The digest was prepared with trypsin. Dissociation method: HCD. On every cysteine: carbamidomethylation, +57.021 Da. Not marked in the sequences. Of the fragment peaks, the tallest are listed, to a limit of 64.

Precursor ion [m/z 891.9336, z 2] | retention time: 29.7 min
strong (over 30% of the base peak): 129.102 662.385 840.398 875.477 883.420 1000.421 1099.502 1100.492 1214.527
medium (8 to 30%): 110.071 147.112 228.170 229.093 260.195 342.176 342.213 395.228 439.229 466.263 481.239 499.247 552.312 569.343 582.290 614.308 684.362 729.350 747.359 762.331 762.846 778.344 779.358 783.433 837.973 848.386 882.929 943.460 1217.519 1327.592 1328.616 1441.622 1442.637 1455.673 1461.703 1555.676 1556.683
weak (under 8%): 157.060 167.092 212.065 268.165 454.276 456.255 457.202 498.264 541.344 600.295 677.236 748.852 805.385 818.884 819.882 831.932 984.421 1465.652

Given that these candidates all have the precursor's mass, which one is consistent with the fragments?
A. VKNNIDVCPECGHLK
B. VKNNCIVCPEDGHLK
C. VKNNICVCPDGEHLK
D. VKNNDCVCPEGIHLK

Candidate A. b and y ions matched: 20 for A, 11 for B, 12 for C and 10 for D.

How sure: firm, 99%
Labelled peaks: 147.11 is y1, 260.20 is y2, 454.28 is y4, 614.31 is y5, 840.40 is y7, 1000.42 is y8, 1099.50 is y9, 1214.53 is y10, 1327.59 is y11, 1555.68 is y13, 778.34 is y13^2+, 228.17 is b2, 342.21 is b3, 456.26 is b4, 569.34 is b5, 684.36 is b6, 783.43 is b7, 943.46 is b8, 762.33 is b13^2+, 818.88 is b14^2+, 129.10 is y1-18, 439.23 is b4-17, 552.31 is b5-17, 541.34 is a5, 882.93 is parent-18^2+, 883.42 is parent-17^2+, 229.09 is NN internal, 342.18 is NNI internal, 457.20 is NNID internal, 110.07 is immonium H, 1556.68 is y13 iso1